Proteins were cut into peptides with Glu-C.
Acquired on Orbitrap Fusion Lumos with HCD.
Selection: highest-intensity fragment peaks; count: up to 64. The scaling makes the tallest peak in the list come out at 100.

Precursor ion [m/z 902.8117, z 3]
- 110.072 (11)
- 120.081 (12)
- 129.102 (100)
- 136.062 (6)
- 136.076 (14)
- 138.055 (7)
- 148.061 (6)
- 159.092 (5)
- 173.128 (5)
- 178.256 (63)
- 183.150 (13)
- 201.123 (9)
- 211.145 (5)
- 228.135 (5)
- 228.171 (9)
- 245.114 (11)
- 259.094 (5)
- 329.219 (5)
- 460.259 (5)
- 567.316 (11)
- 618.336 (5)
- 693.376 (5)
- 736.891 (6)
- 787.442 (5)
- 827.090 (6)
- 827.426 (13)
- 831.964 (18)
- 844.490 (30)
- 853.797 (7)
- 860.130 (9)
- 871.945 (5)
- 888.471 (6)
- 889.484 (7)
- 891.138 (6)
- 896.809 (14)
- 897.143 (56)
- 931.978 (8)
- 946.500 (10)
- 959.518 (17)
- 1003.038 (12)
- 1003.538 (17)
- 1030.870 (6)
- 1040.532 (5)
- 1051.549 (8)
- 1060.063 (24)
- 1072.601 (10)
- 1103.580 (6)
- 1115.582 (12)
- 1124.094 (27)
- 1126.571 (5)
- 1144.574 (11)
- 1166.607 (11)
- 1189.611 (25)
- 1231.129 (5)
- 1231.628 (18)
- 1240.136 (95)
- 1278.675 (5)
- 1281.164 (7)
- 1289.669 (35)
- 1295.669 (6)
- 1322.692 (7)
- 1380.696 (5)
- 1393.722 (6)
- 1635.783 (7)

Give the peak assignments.
148.061 = y1, 844.490 = y7, 959.518 = y8, 1072.601 = y9, 618.336 = y10²⁺, 1322.692 = y11, 1393.722 = y12, 831.964 = y14²⁺, 889.484 = y15²⁺, 946.500 = y16²⁺, 1003.038 = y17²⁺, 1060.063 = y18²⁺, 1124.094 = y19²⁺, 1189.611 = y20²⁺, 1240.136 = y21²⁺, 827.090 = y21³⁺, 1289.669 = y22²⁺, 228.171 = b2, 329.219 = b3, 460.259 = b4, 931.978 = b16²⁺, 259.094 = y2-H2O, 1051.549 = y18-NH3²⁺, 1115.582 = y19-NH3²⁺, 1231.129 = y21-H2O²⁺, 1231.628 = y21-NH3²⁺, 1281.164 = y22-NH3²⁺, 211.145 = b2-NH3, 896.809 = precursor-H2O³⁺, 897.143 = precursor-NH3³⁺, 173.128 = internal-VT-CO, 201.123 = internal-VT, 228.135 = internal-NL, 136.076 = imm Y, 827.426 = y21³⁺ 13C, 1003.538 = y17²⁺ 13C

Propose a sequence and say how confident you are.
KVTMQNLNDRLASYLDKVRALEE
ID confidence: 0.99